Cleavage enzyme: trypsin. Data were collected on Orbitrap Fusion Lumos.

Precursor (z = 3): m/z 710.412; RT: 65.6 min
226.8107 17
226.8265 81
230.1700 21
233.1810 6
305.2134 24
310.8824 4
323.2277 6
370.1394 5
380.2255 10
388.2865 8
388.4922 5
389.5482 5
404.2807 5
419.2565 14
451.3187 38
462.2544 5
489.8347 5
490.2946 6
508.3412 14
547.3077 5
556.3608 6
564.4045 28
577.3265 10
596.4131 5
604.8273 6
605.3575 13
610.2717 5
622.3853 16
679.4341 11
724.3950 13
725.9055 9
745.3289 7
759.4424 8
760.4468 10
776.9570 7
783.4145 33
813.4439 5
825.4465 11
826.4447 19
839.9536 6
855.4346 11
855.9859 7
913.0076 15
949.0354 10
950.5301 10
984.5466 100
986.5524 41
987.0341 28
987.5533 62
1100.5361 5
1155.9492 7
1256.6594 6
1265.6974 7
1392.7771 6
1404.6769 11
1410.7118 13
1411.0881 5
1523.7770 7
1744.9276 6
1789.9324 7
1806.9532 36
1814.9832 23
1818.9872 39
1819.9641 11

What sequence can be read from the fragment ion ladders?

Precursor neutral mass is 2128.214 Da (m/z 710.412, charge state 3+).

y series | from C-terminus | start H2O + H+ (19.018):
y1 451.3187: +432.3009 = K(+304.21)
y2 564.4045: +113.0858 = L/I
y3 679.4341: +115.0296 = D
Taking the last y ion from MH+ leaves 1449.79 = an unresolved gap

b fragments, read from the N-terminus, starting with one proton (1.007):
b1 419.2565: +418.2492 = N with the terminal +304.21
b2 490.2946: +71.0381 = A
b3 577.3265: +87.0319 = S
b4 724.3950: +147.0685 = F
b5 855.4346: +131.0396 = M

The complement of y 679.4341 lies 595.36 from b 855.4346: maybe K(+304.21) + Y; order not shown

Combined: [+304.2071]-NASFM{595.36}DLK[+304.2071]. These steps give only the mass of each gap. Leu and Ile weigh the same, so both are written L.

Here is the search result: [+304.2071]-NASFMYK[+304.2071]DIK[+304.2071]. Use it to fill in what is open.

The gap of 595.36 is YK[+304.2071], calculated 595.365.
Calculated mass 2128.217 Da; observed 2128.214 Da.

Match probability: 99%
Peaks accounted for: y1 +K[+304.2071] = 451.32, y2 +I = 564.40, y3 +D = 679.43, y7^2 = 776.96, y9^2 +AS = 855.99, b1 +[+304.2071]-N = 419.26, b2 +A = 490.29, b3 +S = 577.33, b4 +F = 724.40, b5 +M = 855.43, b7^2 +YK[+304.2071] = 725.91, b8^2 +D = 783.41, b9^2 +I = 839.95, cleaved tag = 305.21
Likely also present: [+304.2071]-SVNYGPLGYIHNGK[+304.2071] (3+, m/z 709.73): y2 = 508.34, b3 = 605.36, y3 = 622.39, y4 = 759.44, b5 = 825.45